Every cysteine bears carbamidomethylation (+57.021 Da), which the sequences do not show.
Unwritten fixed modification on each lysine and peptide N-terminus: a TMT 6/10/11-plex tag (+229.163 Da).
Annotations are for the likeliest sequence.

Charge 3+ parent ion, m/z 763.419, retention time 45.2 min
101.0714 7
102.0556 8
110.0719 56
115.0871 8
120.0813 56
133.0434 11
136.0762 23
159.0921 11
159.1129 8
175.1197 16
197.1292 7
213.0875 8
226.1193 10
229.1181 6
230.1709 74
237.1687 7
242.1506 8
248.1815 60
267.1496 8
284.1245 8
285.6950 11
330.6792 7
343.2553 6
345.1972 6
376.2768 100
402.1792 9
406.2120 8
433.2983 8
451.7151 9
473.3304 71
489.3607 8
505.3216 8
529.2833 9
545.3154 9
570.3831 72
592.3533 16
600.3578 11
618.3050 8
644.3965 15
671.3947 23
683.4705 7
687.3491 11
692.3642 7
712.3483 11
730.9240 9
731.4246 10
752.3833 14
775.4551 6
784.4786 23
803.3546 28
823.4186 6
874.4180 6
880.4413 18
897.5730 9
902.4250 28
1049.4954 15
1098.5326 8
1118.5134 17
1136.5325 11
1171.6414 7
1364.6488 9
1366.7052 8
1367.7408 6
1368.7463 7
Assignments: 376.2768 [y1 +K] | 473.3304 [y2 +P] | 237.1687 [y2^2] | 570.3831 [y3 +P] | 285.6950 [y3^2] | 683.4705 [y4 +L] | 529.2833 [b3 +PSD] | 803.3546 [b5 +NC] | 902.4250 [b6 +V] | 1049.4954 [b7 +F] | 1136.5325 [b8 +S] | 1364.6488 [b10 +VE] | 1118.5134 [b8-H2O] | 229.1181 [int(VE)] | 242.1506 [int(LQ)] | 101.0714 [immonium Q] | 102.0556 [immonium E] | 120.0813 [immonium F] | 133.0434 [immonium C(cam)] | 230.1709 [whole tag]
ID: PSDNCVFSVELQLPPK (confident)
Explained intensity: 51%
Bond coverage: 10 of 15
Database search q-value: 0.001
Protein match: Amine oxidase [copper-containing] 3 (AOC3, Q16853)
Stretches of unproven order: P1-D3, N4-C5, V9-E10, L11-Q12

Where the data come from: The sample was prepared from Homo sapiens. Experimental condition: run type: fraction series; material: synovial tissue; mixed groups: rheumatoid arthritis pools and osteoarthritis pools; extract: high pH reversed-phase peptide fraction. The proteins had been digested by trypsin. Fragmentation by HCD; spectra measured on Q Exactive.